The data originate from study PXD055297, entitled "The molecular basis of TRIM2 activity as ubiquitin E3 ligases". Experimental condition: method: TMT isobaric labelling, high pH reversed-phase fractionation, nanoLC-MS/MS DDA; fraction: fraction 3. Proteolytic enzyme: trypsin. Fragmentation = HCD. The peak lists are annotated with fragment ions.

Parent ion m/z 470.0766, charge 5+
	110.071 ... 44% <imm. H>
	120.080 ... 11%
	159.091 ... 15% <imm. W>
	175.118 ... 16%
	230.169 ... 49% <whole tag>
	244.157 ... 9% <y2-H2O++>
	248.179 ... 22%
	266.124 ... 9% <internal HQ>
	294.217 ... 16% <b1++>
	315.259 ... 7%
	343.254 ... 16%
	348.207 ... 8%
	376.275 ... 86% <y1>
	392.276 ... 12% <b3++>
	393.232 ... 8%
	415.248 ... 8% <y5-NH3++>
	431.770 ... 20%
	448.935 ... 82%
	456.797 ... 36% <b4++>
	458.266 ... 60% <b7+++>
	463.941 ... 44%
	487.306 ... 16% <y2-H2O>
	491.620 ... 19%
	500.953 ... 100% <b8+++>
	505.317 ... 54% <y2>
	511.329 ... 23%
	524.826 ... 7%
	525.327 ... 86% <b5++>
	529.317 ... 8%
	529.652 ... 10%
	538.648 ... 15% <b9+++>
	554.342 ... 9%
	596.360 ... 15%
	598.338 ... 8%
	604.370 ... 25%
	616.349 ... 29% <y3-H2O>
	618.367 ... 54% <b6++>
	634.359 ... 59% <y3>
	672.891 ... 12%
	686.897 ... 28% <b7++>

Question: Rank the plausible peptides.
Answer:
#1 [TMT6plex]-K[TMT6plex]PVEHWHQLVEEK[TMT6plex], 0.99

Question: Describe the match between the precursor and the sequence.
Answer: From the calculated m/z, 470.0766, an error of +0.1 ppm follows.